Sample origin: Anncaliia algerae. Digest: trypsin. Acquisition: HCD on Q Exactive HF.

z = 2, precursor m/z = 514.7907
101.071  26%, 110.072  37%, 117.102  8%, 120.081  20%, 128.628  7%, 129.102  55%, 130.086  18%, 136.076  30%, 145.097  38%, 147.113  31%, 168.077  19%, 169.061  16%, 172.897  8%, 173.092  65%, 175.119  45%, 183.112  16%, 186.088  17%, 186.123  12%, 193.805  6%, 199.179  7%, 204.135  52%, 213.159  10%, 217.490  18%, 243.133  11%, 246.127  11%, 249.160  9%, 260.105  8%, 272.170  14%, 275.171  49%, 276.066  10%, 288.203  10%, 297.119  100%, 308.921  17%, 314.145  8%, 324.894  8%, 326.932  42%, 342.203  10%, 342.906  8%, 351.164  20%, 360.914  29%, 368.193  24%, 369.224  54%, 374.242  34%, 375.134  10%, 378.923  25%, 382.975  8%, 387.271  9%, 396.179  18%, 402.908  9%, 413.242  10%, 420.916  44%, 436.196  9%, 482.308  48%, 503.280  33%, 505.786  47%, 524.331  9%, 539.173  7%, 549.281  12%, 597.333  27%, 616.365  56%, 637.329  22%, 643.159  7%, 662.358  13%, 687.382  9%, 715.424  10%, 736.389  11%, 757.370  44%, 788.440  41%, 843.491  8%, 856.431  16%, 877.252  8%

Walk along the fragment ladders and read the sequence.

Taking the precursor at m/z 514.7907 with its charge of 2+, we get a neutral mass of 1027.567 Da.

The y ions, taken from the C-terminus, build up from water plus a proton (19.018):
y1 147.113: +128.095 = K
y2 204.135: +57.022 = G
y3 275.171: +71.036 = A
y4 374.242: +99.071 = V
y5 503.280: +129.038 = E
y6 616.365: +113.085 = L/I
y7 715.424: +99.059 = V
y8 843.491: +128.067 = Q
Spacing between the final y ion and MH+: 185.08 = a mass that would fit A + N, or G + Q

b ladder, read from the N-terminal end, beginning with a proton (1.007):
b2 186.088: +185.081 = a mass that would fit A + N, or G + Q
b3 314.145: +128.057 = Q

That gives {185.081}QVLEVAGK; these steps do not settle the rest. L = Leu or Ile.

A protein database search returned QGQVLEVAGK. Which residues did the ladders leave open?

185.081 = QG (calculated 185.080)
Its calculated mass is 1027.566 Da, and the precursor gives 1027.567.

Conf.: 0.99
Fragment annotation: 147.113 is y1 | 204.135 is y2 | 275.171 is y3 | 374.242 is y4 | 503.280 is y5 | 616.365 is y6 | 715.424 is y7 | 843.491 is y8 | 186.088 is b2 | 314.145 is b3 | 129.102 is y1-18 | 130.086 is y1-17 | 186.123 is y2-18 | 413.242 is y8-18^2+ | 168.077 is b2-18 | 169.061 is b2-17 | 297.119 is b3-17 | 637.329 is b6-18 | 736.389 is b7-18 | 101.071 is a1 | 505.786 is p-18^2+ | 342.203 is VLE internal